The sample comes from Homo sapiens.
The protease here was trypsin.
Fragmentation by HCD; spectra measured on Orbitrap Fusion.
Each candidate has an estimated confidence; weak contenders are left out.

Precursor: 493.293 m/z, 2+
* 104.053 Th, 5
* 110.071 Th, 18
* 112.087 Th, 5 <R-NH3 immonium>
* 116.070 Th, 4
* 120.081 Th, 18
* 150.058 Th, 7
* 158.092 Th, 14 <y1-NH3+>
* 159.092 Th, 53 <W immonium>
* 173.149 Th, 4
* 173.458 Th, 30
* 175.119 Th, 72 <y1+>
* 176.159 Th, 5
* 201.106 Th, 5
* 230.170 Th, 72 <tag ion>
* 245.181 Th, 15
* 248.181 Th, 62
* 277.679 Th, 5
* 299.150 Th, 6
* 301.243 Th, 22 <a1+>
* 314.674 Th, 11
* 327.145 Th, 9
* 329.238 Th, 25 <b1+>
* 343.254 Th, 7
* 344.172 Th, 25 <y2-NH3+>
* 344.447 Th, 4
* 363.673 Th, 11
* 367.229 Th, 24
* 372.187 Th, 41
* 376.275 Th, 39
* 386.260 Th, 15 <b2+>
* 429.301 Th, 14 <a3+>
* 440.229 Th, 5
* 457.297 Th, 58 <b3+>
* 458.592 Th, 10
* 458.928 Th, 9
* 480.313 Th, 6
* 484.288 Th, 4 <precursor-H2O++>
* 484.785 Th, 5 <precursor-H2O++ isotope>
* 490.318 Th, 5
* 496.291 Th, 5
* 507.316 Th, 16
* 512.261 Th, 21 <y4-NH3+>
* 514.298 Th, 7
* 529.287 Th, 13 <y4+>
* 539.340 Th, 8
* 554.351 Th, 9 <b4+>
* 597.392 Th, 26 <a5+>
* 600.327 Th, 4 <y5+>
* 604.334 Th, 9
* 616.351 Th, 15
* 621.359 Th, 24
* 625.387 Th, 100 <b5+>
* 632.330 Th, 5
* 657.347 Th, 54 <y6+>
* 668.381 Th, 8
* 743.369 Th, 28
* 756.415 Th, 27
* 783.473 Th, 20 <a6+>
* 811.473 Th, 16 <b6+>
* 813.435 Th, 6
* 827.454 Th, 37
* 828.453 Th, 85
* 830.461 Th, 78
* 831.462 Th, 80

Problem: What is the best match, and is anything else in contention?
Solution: [TMT6plex]-VGAPAWR, 99%